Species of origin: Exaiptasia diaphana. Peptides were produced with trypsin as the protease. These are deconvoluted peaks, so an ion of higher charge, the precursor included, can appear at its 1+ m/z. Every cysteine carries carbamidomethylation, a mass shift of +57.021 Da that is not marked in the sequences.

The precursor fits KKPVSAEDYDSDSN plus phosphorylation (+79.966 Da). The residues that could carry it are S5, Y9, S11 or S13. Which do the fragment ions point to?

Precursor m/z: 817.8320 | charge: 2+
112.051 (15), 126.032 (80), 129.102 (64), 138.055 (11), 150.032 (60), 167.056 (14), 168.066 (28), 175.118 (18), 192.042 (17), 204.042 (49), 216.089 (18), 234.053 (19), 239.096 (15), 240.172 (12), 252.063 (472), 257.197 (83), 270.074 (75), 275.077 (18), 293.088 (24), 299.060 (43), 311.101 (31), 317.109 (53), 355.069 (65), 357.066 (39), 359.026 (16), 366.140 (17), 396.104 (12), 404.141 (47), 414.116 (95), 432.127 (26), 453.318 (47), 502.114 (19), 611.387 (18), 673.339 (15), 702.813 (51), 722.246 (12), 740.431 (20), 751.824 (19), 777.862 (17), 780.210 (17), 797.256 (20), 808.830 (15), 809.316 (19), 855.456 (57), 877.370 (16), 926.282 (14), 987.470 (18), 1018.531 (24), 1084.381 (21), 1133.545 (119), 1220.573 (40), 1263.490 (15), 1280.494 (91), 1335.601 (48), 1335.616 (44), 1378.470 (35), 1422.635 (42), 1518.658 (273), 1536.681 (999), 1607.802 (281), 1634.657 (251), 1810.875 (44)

The ions b11 at 1220.573 and b12 at 1335.601 fit S13 and not S11. The fragment evidence, b10 at 1133.545, b11 at 1220.573 and b12 at 1335.601, agrees with S13 but not with Y9. The fragment evidence, b8 at 855.456, b10 at 1133.545 and b12 at 1335.601, agrees with S13 but not with S5. The modification is located at S13, i.e. KKPVSAEDYDSDS(ph)N.

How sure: confident, 99%
Identified fragments: 1634.66: prec, 1133.55: b10, 1280.49: y12-H3PO4, 257.20: b2, 855.46: b8, 317.11: y3-H3PO4, 702.81: b13-H3PO4 2+, 1335.60: b12, 404.14: y4-H3PO4, 453.32: b4, 1220.57: b11, 1378.47: y12, 1018.53: b9, 1084.38: y10-H3PO4, 797.26: y7-H3PO4, 740.43: b7, 502.11: y4, 809.32: prec-NH3 2+, 611.39: b6, 780.21: y6, 808.83: prec-H2O 2+, 240.17: b2-NH3